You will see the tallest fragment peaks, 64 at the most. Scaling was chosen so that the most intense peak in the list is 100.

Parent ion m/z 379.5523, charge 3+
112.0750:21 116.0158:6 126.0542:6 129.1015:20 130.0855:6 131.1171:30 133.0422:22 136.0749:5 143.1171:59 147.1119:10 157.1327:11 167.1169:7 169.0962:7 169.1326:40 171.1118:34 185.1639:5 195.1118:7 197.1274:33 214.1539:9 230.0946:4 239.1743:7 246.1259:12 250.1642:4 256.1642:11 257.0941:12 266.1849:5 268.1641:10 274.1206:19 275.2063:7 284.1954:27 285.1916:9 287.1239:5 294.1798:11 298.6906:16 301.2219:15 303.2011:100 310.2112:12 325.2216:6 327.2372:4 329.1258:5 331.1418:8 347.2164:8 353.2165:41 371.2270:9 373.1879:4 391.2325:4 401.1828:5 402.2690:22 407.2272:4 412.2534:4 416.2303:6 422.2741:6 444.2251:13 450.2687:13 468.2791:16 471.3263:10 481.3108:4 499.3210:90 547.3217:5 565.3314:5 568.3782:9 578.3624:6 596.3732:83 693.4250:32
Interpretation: AVLC[+57.0215]PPPVK[+27.9949]K (confidence 90%)
Elemental formula: C52H89N13O13S | Theoretical neutral mass: 1135.6424 Da | Mass error: -6.4 ppm | Matched intensity: 74% | Cleavages seen: 8 of 9 | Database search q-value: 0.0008 | Stretches of unproven order: A1-V2
Fragment matches:
112.0750 21 none
116.0158 6 none
126.0542 6 none
129.1015 20 y1-H2O
130.0855 6 y1-NH3
131.1171 30 none
133.0422 22 imm C(cam)
136.0749 5 none
143.1171 59 a2
147.1119 10 y1
157.1327 11 none
167.1169 7 int PP-CO
169.0962 7 none
169.1326 40 int PV-CO
171.1118 34 b2
185.1639 5 none
195.1118 7 int PP
197.1274 33 int PV
214.1539 9 none
230.0946 4 none
239.1743 7 none
246.1259 12 int LC[+57.0215]-CO
250.1642 4 y4^2+
256.1642 11 int VK[+27.9949]
257.0941 12 none
266.1849 5 b3-H2O
268.1641 10 none
274.1206 19 int LC[+57.0215]
275.2063 7 none
284.1954 27 b3
285.1916 9 y2-H2O
287.1239 5 none
294.1798 11 int PPV
298.6906 16 y5^2+
301.2219 15 none
303.2011 100 y2
310.2112 12 none
325.2216 6 none
327.2372 4 none
329.1258 5 none
331.1418 8 none
347.2164 8 y6^2+
353.2165 41 int PVK[+27.9949]
371.2270 9 none
373.1879 4 int VLC[+57.0215]
391.2325 4 int PPPV
401.1828 5 none
402.2690 22 y3
407.2272 4 none
412.2534 4 none
416.2303 6 a4
422.2741 6 none
444.2251 13 b4
450.2687 13 int PPVK[+27.9949]
468.2791 16 none
471.3263 10 none
481.3108 4 y4-H2O
499.3210 90 y4
547.3217 5 int PPPVK[+27.9949]
565.3314 5 none
568.3782 9 none
578.3624 6 none
596.3732 83 y5
693.4250 32 y6

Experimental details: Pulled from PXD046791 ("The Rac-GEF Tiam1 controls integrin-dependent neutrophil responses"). Organism: Mus musculus. The sample: material: neutrophils; treatment: fMLP; bait GST-Rac1-G15A; extract: GST-Rac1-G15A pull-down, high-pH reversed-phase fractions. The enzyme used for digestion was trypsin. Measured on Orbitrap Fusion Lumos (HCD).